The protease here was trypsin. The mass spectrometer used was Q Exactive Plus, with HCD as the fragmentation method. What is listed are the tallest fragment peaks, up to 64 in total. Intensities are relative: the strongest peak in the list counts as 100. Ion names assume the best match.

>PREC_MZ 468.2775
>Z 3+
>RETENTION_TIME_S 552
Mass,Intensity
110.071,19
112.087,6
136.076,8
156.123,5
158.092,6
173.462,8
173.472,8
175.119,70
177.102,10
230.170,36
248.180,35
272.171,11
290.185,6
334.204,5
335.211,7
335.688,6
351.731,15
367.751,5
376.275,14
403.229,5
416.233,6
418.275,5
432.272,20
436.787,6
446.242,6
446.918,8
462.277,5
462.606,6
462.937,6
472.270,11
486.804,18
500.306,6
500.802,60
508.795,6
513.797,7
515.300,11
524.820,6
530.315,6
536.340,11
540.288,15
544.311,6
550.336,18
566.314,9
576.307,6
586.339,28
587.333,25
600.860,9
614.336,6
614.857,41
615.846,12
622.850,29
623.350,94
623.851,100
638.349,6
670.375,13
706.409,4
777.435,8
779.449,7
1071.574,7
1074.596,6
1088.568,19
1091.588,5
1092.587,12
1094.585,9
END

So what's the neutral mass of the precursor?
Using (m/z − 1.00728) × 3, the mass is 1401.811 Da.

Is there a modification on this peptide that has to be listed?
Yes, specifically a TMT 6/10/11-plex tag on the N-terminus and a TMT 6/10/11-plex tag on K2.

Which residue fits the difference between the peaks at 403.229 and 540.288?
Taking the difference yields 137.059, in agreement with histidine (H), residue mass 137.059.

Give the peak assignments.
y_1+ +R	175.119
y_3+ +VE	403.229
y_4+ +H	540.288
y_6++ +K[TMT6plex]E	513.797
b_2++ +[TMT6plex]-FK[TMT6plex]	367.751
b_3++ +E	432.272
b_4++ +H	500.802
b_5++ +V	550.336
b_6++ +E	614.857
y_1-NH3+	158.092
parent-H2O+++	462.277
parent-NH3+++	462.606
imm. H	110.071
imm. R-NH3	112.087
intact tag	230.170
parent-NH3+++ isotope	462.937

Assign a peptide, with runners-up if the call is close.
[TMT6plex]-FK[TMT6plex]EHVER
Estimated probability: 99%
Runners-up: none close

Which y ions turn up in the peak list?
y1, y3, y4 and y6.

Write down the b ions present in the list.
b2, b3, b4, b5 and b6.

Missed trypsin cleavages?
Cleavage did not occur after K2; the total is 1.

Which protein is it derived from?
GTPase-like protein (CTHT_0046920, G0S9R9, Chaetomium thermophilum), residues 639 to 645 (shared; other genes: 1).